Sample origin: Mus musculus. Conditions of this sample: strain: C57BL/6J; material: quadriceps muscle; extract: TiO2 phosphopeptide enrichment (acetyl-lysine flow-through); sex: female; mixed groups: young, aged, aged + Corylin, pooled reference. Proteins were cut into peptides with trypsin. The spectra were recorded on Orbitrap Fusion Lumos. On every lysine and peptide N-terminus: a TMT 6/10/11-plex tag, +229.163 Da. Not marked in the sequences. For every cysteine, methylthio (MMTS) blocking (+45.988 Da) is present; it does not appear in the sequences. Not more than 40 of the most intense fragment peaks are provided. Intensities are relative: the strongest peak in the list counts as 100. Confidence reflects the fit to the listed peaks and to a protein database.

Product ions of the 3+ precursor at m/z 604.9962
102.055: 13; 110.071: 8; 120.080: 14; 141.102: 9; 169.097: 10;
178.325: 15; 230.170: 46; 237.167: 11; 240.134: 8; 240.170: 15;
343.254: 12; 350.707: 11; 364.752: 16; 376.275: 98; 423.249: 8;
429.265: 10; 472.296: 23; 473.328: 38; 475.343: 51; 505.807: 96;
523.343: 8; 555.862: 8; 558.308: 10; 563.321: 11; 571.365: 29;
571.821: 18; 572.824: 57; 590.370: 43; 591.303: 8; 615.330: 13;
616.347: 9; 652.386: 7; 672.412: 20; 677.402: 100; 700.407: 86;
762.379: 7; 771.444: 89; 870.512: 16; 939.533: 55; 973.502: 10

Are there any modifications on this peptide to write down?
Yes, the peptide carries phosphorylation on S7.

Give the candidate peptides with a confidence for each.
LEVEAVS(ph)VSDVK
Chance of being right: 0.99

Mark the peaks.
376.275 = y1, 475.343 = y2, 590.370 = y3, 677.402 = y4, 343.254 = b1, 472.296 = b2, 571.365 = b3, 700.407 = b4, 771.444 = b5, 870.512 = b6, 423.249 = y6-H3PO4^2, 572.824 = y9-H3PO4^2, 939.533 = b7-H3PO4, 672.412 = a4, 102.055 = immonium E, 230.170 = tag ion

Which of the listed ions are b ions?
b1, b2, b3, b4, b5 and b6.

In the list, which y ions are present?
y1, y2, y3 and y4.